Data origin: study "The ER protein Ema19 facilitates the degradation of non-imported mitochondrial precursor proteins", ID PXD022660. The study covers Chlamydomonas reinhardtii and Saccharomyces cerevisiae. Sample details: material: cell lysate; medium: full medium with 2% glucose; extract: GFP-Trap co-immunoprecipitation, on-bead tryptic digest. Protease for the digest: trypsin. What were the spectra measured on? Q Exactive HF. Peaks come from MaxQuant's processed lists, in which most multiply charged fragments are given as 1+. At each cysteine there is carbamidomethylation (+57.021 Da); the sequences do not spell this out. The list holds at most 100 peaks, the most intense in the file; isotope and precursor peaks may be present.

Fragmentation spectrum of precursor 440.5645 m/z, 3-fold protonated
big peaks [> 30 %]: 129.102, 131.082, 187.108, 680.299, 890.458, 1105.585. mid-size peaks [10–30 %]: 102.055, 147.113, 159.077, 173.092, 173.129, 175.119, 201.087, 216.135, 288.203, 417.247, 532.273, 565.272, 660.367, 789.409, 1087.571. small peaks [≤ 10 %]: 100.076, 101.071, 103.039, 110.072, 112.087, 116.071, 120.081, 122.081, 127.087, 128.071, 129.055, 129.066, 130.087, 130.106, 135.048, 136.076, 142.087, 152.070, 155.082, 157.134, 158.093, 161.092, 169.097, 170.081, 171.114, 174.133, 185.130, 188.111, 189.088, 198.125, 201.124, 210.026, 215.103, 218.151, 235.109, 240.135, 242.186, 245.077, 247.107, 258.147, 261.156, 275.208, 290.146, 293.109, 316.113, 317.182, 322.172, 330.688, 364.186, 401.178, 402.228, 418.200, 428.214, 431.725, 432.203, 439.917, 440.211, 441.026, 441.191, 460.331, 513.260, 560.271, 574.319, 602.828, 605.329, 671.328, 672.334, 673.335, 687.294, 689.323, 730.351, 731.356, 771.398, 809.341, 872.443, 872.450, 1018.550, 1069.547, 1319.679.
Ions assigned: 187.108 a2 | 1105.585 y9 | 890.458 y7 | 175.119 y1 | 532.273 y4 | 288.203 y2 | 216.135 internal SK | 1087.571 y9-H2O | 102.055 immonium E | 660.367 y5 | 789.409 y6 | 417.247 y3 | 215.103 b2 | 188.111 a2 isotope | 1018.550 y8 | 1319.679 parent | 330.688 y5²⁺ | 198.125 internal SK-H2O | 240.135 internal EK-H2O | 872.450 y7-H2O | 112.087 immonium R-NH3 | 258.147 internal EK | 158.093 y1-NH3 | 317.182 internal SKT | 245.077 internal DE | 322.172 y5-NH3²⁺ | 602.828 y10²⁺
Candidate peptides: {"DVSKTEKDEIR": 0.99}
Elemental formula: C54H94N16O22; Error: -0.9 ppm; Explained intensity: 46%; Bond coverage: 10 of 10; Species: Saccharomyces cerevisiae; Residues the ladder does not order: none